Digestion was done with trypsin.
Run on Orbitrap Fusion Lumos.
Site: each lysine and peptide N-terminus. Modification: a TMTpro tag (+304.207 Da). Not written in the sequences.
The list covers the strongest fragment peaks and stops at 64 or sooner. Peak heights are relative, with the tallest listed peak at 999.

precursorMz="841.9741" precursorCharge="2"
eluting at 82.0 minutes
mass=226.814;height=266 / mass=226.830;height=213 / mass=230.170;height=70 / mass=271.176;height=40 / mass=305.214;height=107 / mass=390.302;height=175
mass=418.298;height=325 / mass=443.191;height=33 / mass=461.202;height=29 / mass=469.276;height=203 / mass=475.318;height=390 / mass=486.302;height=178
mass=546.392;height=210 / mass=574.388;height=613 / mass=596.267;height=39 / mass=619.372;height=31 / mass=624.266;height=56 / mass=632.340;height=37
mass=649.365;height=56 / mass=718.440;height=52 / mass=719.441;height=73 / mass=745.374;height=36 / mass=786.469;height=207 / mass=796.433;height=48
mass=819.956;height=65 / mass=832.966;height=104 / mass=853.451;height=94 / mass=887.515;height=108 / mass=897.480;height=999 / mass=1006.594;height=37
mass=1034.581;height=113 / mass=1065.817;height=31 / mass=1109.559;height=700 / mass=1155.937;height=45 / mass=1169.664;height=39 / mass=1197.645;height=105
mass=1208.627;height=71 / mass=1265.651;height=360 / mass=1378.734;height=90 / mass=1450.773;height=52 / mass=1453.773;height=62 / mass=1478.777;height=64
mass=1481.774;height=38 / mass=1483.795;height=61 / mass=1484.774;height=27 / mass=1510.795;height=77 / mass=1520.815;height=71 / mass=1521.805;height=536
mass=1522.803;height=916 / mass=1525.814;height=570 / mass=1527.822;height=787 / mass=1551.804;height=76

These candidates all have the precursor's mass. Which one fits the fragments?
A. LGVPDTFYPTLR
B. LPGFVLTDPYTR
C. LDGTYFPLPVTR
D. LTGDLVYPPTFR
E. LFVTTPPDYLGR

A; LGVPDTFYPTLR. The matched b and y ions number 14 for A, 3 for B, 2 for C, 2 for D and 2 for E.

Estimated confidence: near certain
Fragment matches:
271.176	y(2)-NH3
305.214	tag ion
390.302	a(1)
418.298	b(1)
461.202	PDTF internal
469.276	y(4)-NH3
475.318	b(2)
486.302	y(4)
546.392	a(3)
574.388	b(3)
624.266	PDTFY internal
632.340	y(5)-NH3
649.365	y(5)
786.469	b(5)
796.433	y(6)
832.966	precursor-H2O²⁺
887.515	b(6)
897.480	y(7)
1034.581	b(7)
1109.559	y(9)
1197.645	b(8)
1208.627	y(10)
1265.651	y(11)